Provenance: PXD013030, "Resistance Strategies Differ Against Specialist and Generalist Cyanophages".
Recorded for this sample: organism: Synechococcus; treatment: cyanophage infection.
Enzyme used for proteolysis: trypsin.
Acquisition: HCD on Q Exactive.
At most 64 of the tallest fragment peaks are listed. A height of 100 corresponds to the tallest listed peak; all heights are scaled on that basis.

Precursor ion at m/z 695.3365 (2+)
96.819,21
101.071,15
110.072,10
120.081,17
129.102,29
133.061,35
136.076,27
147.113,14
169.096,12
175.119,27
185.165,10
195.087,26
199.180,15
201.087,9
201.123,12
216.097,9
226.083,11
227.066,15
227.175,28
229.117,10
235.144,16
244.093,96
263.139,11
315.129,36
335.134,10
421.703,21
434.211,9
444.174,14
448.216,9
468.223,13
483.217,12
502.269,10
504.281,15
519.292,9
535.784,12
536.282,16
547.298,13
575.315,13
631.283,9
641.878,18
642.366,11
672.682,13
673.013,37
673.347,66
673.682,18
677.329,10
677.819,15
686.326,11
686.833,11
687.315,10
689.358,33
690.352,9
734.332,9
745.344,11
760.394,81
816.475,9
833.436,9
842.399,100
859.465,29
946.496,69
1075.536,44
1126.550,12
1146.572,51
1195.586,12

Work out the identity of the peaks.
y1 +R (175.12), y4 +SLE (504.28), y5 +A (575.32), y6 +N (689.36), y7 +A (760.39), y8 +V (859.47), y9 +S (946.50), y10 +E (1075.54), y11 +A (1146.57), b2 +DQ (244.09), b3 +A (315.13), b4 +E (444.17), b2-H2O (226.08), b2-NH3 (227.07), a2 (216.10), precursor-H2O 2+ (686.33), int AE (201.09), int SL (201.12), imm. Q (101.07), precursor-H2O 2+ iso1 (686.83)

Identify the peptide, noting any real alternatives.
DQAESVANASLER, 99%